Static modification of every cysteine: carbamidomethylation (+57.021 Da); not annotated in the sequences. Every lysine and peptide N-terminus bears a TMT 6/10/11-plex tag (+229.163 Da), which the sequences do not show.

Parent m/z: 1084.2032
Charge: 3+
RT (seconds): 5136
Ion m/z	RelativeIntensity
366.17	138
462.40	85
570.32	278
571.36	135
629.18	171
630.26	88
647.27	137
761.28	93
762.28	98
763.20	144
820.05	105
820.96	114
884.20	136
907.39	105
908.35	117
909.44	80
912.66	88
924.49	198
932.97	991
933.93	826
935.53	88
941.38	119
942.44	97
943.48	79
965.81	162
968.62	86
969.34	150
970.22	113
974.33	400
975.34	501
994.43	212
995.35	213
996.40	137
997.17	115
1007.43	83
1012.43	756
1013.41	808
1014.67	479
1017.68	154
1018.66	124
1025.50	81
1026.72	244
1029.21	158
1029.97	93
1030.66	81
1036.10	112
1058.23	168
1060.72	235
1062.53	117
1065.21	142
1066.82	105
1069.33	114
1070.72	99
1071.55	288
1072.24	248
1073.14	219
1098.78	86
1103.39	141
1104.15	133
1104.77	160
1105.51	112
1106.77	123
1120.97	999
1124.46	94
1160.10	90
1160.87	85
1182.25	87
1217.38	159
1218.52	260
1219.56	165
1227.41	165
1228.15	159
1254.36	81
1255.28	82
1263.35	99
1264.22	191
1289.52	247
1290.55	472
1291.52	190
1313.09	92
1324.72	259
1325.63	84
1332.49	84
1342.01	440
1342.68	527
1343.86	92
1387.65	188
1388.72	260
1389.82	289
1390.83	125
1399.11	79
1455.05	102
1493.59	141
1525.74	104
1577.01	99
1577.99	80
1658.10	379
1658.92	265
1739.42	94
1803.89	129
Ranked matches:
1) DLGNPNTAPPT(+79.97)PELHGINPVFLSSNPSR - near certain, 99%
PTMs: phosphorylation on T11; Theoretical neutral mass: 3249.6022 Da; Explained intensity: 18%; Protein match: Polyhomeotic-like protein 1 (PHC1, P78364); Species: Homo sapiens; Observed mass: 3249.588 Da; Order not fixed by the main ion series: D1-P5, N6-T7, P10-P12, E13-L14, H15-I17, P19-V20, F21-L22, N25-R28
Fragment assignments: b8 = 1012.43, y18-H3PO4++ = 974.33, b24++ = 1389.82, y19++ = 1071.55, b8-H2O = 994.43, y13 or b11 = 1387.65, b4 or y6-H2O = 629.18, b17++ = 1017.68, y14++ = 763.20, y10 = 1103.39, y6 = 647.27, y16++ = 884.20, y21-H3PO4++ = 1106.77, b7 = 941.38, y8 = 907.39, y23++ = 1263.35, b17-H3PO4++ = 968.62, b18-H3PO4++ = 1025.50

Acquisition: The origin of the sample is Homo sapiens. The study examines how short (3 h) amino acid withdrawal remodels the phosphoproteome of cytosolic and nuclear fractions of HEK293T cells. Fractionated samples from fed and starved cells were combined by TMT labelling, enriched for phosphopeptides and split into high-pH fractions. The sample: strain: HEK293T; material: cells; extract: phosphopeptide enrichment (Fe-NTA); fraction: 6. Proteins were cut into peptides with trypsin. The peptide ions were fragmented by CID; the mass spectrometer was Orbitrap Fusion Lumos. Fragment tolerance: 0.5 m/z.